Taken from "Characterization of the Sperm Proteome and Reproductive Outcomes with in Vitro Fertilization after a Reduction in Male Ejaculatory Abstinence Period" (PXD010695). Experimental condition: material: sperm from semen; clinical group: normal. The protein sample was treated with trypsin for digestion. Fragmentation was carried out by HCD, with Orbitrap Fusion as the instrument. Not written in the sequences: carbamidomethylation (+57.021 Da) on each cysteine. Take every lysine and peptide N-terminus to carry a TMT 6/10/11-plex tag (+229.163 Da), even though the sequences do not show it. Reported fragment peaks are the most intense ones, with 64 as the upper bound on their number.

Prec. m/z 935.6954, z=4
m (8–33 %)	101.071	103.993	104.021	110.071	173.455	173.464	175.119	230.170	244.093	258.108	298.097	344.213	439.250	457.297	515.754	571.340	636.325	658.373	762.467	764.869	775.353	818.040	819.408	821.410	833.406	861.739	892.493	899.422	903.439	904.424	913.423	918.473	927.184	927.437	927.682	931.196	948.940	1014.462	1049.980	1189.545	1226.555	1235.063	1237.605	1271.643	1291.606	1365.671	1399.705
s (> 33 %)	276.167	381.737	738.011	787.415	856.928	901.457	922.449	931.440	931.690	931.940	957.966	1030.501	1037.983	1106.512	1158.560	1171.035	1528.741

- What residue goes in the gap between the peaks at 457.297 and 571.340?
  The interval measures 114.043 and matches asparagine (N), residue mass 114.043.

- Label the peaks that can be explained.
  y15++ (1037.983), b17++ (1106.512), precursor-NH3++++ 2nd isotope (931.940), precursor-NH3++++ isotope (931.690), y14++ (957.966), b8 (1158.560), b7 (1030.501), precursor-NH3++++ (931.440), b5 (787.415), b11 (1528.741), y13++ (922.449), y4++ (381.737), y17++ (1171.035), y2 (276.167), b6 (901.457), y16+++ (738.011), y12++ (856.928), b13++ (913.423), b9 (1271.643), b3 (571.340), y4 (762.467), imm(H) (110.071), b16++ (1049.980), y18++ (1235.063), b12++ (833.406), y18-NH3++ (1226.555), b14++ (948.940), y10++ (764.869), b4 (658.373), y19++ (1291.606), precursor-H2O++++ (931.196), b15++ (1014.462), b10 (1399.705), y11++ (821.410), intact tag (230.170), y1 (175.119), y8 (1237.605), b1 (344.213), b2 (457.297), internal EN (244.093), imm(Q) (101.071), internal EQ (258.108), y5++ (439.250), y9 (1365.671), b13-H2O++ (904.424), internal HC (298.097)

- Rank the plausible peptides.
  1. NLNSENEQLQEHCAMAIYQCAEDKETR, probability 99%

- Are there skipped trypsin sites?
  Uncut after K24; total 1.

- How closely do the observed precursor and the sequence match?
  theoretical_mz=935.6933; error=+2.2 ppm.

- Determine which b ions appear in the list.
  b1, b2, b3, b4, b5, b6, b7, b8, b9, b10, b11, b12, b13, b14, b15, b16 and b17.